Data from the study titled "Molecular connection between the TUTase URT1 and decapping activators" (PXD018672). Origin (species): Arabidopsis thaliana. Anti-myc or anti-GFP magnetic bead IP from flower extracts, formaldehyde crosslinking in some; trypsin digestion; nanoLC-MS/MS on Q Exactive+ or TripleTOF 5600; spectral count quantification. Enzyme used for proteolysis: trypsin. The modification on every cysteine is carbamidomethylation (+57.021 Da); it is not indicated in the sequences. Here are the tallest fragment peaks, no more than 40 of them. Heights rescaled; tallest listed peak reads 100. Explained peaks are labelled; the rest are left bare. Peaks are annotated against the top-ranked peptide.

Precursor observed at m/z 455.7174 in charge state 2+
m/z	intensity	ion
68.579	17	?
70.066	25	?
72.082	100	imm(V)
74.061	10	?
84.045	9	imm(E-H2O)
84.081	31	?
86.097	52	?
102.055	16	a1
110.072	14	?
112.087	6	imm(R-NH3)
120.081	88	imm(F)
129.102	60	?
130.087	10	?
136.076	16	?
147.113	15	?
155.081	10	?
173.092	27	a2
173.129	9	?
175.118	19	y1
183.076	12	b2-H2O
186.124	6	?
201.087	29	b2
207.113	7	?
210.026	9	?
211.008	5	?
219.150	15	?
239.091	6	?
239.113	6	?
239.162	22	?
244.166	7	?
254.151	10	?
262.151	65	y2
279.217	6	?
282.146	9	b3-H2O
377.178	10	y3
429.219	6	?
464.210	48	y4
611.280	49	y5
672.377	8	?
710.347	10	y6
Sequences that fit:
1) EAVFSDSR	0.99
Formula: C38H59N11O15 | Monoisotopic mass: 909.4192 Da | Precursor mass error: +1.1 ppm | Bonds covered: 6 of 7 | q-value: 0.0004